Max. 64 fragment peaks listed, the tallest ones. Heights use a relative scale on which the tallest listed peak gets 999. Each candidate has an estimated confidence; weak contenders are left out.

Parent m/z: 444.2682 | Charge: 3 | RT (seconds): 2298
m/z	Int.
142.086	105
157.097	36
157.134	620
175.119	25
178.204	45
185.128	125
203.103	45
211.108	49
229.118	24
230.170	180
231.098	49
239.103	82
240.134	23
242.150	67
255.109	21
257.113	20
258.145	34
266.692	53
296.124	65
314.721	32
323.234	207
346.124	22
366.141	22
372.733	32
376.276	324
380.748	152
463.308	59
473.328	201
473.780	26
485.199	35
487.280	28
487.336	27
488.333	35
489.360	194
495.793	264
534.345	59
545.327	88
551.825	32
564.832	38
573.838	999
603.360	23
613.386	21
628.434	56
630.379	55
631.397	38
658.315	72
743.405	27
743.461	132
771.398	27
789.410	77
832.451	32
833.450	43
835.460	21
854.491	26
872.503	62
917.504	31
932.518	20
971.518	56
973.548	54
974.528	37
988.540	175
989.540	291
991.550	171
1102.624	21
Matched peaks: 376.276 is y1+ +K(+229.16), 489.360 is y2+ +L, 323.234 is y3++ +R, 380.748 is y4++ +D, 495.793 is y6++ +TE, 545.327 is y7++ +V, 573.838 is y8++ +G, 630.379 is y9++ +L, 185.128 is b2+ +AL, 242.150 is b3+ +G, 628.434 is y3-NH3+, 314.721 is y3-NH3++, 743.461 is y4-NH3+, 872.503 is y5-NH3+, 973.548 is y6-NH3+, 487.280 is y6-NH3++, 564.832 is y8-H2O++, 157.134 is a2+, 157.097 is internal GV, 203.103 is internal TE-CO, 231.098 is internal TE, 240.134 is internal GVT-H2O, 258.145 is internal GVT, 346.124 is internal TED, 230.170 is intact tag
Peptide: ALGVTEDRLK(+229.16)
Estimated probability: 0.99
Modifications: a TMT 6/10/11-plex tag on K10
Chemical formula: C55[13C]4H104N15[15N]O18
Calculated monoisotopic mass: 1329.7819 Da
Share of listed intensity explained: 64%
Bond coverage: 8 of 9
Source protein: Mitochondrial proton/calcium exchanger protein (Letm1, Q9Z2I0)
Protein's organism: Mus musculus

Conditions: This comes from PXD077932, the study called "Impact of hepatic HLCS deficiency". The origin of the sample is Mus musculus. Recorded for this sample: run type: fraction series; material: liver; genotype: Hlcs floxed; time: 24 h fasted; tmt mix: eGFP-injected control and iCre-injected Hlcs liver knockout; fraction: 20. The proteins underwent trypsin digestion. Mass spectrometer Orbitrap Fusion Lumos, fragmentation HCD.